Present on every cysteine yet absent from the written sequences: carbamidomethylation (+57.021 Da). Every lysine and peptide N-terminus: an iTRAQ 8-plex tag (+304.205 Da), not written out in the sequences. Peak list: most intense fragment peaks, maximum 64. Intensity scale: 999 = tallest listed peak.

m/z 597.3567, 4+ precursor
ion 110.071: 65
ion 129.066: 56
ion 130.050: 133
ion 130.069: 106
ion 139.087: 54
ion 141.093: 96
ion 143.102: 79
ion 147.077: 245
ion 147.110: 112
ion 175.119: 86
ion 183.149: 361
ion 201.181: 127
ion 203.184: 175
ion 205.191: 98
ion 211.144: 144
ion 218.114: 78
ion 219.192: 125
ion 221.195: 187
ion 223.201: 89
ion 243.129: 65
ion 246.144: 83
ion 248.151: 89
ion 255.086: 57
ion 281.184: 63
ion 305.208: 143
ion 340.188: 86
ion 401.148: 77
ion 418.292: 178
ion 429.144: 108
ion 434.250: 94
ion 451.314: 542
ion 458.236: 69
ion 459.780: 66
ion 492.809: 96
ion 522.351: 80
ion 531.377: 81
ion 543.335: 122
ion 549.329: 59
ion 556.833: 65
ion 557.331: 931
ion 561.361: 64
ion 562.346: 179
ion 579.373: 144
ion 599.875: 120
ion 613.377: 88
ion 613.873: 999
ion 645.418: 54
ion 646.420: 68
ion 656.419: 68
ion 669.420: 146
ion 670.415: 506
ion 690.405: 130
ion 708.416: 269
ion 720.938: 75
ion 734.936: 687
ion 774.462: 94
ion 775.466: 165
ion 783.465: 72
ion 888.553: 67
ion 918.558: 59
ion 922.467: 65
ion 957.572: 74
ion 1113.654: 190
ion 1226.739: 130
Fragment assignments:
* 183.149 = int. PI-CO
* 211.144 = int. PI
* 340.188 = int. LEP
* 434.250 = b1
* 451.314 = y1
* 459.780 = y5^2+
* 492.809 = b6^2+
* 557.331 = b7^2+
* 561.361 = y2-H2O
* 562.346 = y2-NH3
* 579.373 = y2
* 613.873 = b8^2+
* 670.415 = b9^2+
* 690.405 = y3-H2O
* 708.416 = y3
* 734.936 = b10^2+
* 774.462 = b11-H2O^2+
* 783.465 = b11^2+
* 918.558 = y5
* 1113.654 = b7
* 1226.739 = b8
Match: EIRPALELLEPIEQK, confident
Molecular formula: C94[13C]14H184N26[15N]2O31
Matched intensity: 58%
Measured neutral mass: 2385.398 Da

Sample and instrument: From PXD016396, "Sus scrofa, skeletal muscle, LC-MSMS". Sample source (organism): Sus scrofa domesticus. The sample: run type: fraction series; strain: Duroc x Landrace x Large White crossbred; material: longissimus dorsi skeletal muscle; multiplexed diets: control (1.31% lysine), lysine deficiency (0.83% lysine), lysine rescue, pooled reference; fraction: 14. The protease used was trypsin. Which instrument and fragmentation? Orbitrap Fusion and HCD.